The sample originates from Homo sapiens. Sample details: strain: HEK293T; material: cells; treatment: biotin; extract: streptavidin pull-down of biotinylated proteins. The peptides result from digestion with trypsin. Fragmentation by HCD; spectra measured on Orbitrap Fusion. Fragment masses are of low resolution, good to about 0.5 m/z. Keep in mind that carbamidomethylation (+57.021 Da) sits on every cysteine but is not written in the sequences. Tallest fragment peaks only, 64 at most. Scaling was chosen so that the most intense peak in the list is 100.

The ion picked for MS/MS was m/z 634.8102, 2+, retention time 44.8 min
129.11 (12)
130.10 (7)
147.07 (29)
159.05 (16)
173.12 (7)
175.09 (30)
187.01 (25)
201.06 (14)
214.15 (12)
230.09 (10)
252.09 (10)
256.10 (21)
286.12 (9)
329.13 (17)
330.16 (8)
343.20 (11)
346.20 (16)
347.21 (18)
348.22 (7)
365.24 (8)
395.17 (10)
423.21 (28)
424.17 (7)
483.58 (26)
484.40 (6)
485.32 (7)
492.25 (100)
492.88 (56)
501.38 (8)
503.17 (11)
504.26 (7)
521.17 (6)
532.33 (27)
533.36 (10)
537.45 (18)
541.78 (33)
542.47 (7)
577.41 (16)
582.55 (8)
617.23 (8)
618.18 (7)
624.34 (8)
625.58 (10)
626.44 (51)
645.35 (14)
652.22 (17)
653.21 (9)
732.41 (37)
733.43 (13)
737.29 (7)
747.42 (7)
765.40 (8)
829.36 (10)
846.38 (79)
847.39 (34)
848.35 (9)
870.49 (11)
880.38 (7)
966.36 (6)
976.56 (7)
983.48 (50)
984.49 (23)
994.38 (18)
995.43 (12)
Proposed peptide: DAVHNSLWGNR 99%
Modified residues: none | Molecular formula: C54H81N19O17 | Calculated mass: 1267.6058 Da | Matched intensity: 53% | Taxon: Homo sapiens | Neutral mass: 1267.606 Da
Fragment ions:
- 175.09: y1
- 346.20: y3
- 532.33: y4
- 645.35: y5
- 732.41: y6
- 846.38: y7
- 983.48: y8
- 492.25: y8(2+)
- 541.78: y9(2+)
- 577.41: y10(2+)
- 187.01: b2
- 286.12: b3
- 423.21: b4
- 624.34: b6
- 737.29: b7
- 329.13: y3-NH3
- 829.36: y7-NH3
- 395.17: a4
- 424.17: b4 M+1
- 533.36: y4 M+1
- 733.43: y6 M+1
- 847.39: y7 M+1
- 984.49: y8 M+1